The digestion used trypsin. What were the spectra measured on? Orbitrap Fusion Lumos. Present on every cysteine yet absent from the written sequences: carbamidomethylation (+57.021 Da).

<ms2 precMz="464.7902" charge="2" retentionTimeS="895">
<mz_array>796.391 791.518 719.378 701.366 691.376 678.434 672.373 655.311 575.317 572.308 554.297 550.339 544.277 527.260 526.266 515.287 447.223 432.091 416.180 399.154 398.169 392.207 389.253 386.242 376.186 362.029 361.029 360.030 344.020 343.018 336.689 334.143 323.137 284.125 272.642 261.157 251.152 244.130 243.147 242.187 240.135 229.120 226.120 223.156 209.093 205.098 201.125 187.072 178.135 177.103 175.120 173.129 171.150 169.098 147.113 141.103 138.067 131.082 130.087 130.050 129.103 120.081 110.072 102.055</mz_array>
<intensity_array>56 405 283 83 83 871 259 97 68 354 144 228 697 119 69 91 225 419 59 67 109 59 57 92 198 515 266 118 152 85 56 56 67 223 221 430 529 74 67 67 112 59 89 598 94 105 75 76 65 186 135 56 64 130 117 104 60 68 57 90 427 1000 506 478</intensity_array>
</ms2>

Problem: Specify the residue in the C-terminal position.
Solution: R = arginine.

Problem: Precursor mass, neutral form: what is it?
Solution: From (m/z − 1.00728) × 2 we get 927.566 Da.

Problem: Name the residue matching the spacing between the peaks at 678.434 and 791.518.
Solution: The gap amounts to 113.084; the matching residue is leucine or isoleucine (L/I) at residue mass 113.084.

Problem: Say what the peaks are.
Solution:
175.120 → y1 +R
550.339 → y4 +IVY
678.434 → y5 +K
791.518 → y6 +L
251.152 → b2 +HL
223.156 → a2
110.072 → imm(H)

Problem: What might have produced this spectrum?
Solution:
* HLKIVYR, probability 95%